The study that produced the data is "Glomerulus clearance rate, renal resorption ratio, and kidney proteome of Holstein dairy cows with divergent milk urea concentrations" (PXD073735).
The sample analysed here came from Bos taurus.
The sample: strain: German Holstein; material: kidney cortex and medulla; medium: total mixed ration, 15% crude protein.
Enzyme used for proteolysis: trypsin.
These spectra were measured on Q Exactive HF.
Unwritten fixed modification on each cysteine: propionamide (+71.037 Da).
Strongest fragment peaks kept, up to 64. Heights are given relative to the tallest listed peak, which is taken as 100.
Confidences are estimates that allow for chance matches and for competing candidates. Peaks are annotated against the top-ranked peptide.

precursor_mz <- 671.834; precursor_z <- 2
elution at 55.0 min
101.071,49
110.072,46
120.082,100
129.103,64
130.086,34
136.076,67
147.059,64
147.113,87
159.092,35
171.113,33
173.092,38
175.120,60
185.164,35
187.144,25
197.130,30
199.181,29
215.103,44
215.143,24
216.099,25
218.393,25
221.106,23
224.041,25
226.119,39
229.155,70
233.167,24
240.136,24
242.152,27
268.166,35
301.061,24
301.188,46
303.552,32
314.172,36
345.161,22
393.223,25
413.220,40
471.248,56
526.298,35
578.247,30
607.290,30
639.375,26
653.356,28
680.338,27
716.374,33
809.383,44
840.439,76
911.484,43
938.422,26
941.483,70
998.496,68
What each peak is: imm F = 120.08; b2 = 171.11; y1 = 175.12; b3 = 345.16; y3 = 393.22; y7 = 840.44; y8 = 911.48; y9 = 998.50
What it could be:
#1 LGCSASNFVFAR | confident
Calculated monoisotopic mass: 1341.6500 Da; Backbone bonds with an ion: 6 of 11; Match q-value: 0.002; Measured neutral mass: 1341.653 Da